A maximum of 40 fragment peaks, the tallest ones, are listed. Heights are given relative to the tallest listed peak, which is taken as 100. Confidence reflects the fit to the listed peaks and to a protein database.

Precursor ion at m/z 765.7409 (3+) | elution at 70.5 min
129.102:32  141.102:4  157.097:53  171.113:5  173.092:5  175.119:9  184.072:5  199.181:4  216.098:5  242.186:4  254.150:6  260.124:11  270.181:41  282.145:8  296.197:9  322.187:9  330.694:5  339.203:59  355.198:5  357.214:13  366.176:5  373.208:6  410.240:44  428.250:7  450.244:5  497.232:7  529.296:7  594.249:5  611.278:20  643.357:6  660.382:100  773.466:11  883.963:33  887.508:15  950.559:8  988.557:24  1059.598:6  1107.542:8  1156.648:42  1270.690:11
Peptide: [Carbamyl]-LLSATPPSSQNPATNIPLQFR
Confidence in the match: 90%
Molecular formula: C101H163N29O32
Calculated mass: 2294.2019 Da
Mass error: -0.4 ppm
Matched intensity: 90%
Protein match: Neutrophilic granule protein (Ngp, O08692)
Protein positions: 50-70
Species: Mus musculus
Residues whose order the peaks leave open: P6-Q10, P17-L18
Peak assignments: 175.119 (y1); 322.187 (y2); 450.244 (y3); 660.382 (y5); 330.694 (y5²⁺); 773.466 (y6); 887.508 (y7); 988.557 (y8); 1059.598 (y9); 1156.648 (y10); 1270.690 (y11); 883.963 (y16²⁺); 157.097 (b1); 270.181 (b2); 357.214 (b3); 428.250 (b4); 529.296 (b5); 643.357 (y5-NH3); 339.203 (b3-H2O); 410.240 (b4-H2O); 129.102 (a1); 242.186 (a2); 173.092 (AT internal); 216.098 (SQ internal); 260.124 (SAT internal); 282.145 (PPS internal); 373.208 (LSAT internal); 497.232 (PPSSQ internal); 611.278 (PPSSQN internal)

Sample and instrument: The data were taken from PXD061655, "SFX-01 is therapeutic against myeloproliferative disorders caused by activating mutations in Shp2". Source species: Mus musculus. The study tests whether the sulforaphane complex SFX-01 inhibits hyperactive Shp2 in a Ptpn11 D61G mouse model of Noonan syndrome. For phosphoproteomics, CD11b+ myeloid bone marrow cells from wild-type or Ptpn11 D61G heterozygous mice were treated with PBS or 10 µM SFX-01 for 2 h, and their phosphopeptides were profiled. The sample: material: CD11b+ myeloid bone marrow cells; genotype: Ptpn11 D61G heterozygous; time: 2 h; medium: serum-free medium; extract: TiO2-enriched phosphopeptides. Digest: trypsin. Tandem mass spectra were obtained on Q Exactive.